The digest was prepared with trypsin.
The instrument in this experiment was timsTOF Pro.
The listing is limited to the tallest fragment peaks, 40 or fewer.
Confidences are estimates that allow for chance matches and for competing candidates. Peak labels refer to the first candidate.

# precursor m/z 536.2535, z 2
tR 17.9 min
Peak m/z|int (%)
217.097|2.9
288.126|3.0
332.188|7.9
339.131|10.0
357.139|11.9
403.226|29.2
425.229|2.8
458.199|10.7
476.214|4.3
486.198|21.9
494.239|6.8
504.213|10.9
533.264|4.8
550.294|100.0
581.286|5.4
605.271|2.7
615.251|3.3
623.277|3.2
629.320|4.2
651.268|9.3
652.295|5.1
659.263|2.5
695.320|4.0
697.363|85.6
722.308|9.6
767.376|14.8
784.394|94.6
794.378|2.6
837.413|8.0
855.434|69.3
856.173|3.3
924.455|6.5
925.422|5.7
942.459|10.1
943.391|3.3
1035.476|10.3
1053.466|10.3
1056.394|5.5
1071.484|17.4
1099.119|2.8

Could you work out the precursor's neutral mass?
M = (m/z − 1.00728) × 2 = 1070.492 Da.

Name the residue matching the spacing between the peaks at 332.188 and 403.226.
The gap is 71.038, which matches alanine (A), residue mass 71.037.

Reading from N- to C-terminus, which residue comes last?
K, that is, lysine.

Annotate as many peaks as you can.
332.19: y3 +QGK
403.23: y4 +A
550.29: y5 +F
697.36: y6 +F
784.39: y7 +S
855.43: y8 +A
942.46: y9 +S
533.26: y5-NH3
767.38: y7-NH3
837.41: y8-H2O
924.46: y9-H2O
925.42: y9-NH3
357.14: b4-H2O
504.21: b5-H2O
651.27: b6-H2O
722.31: b7-H2O
494.24: internal-FFAQ

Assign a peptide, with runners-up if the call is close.
1. ESASFFAQGK	confident, 99%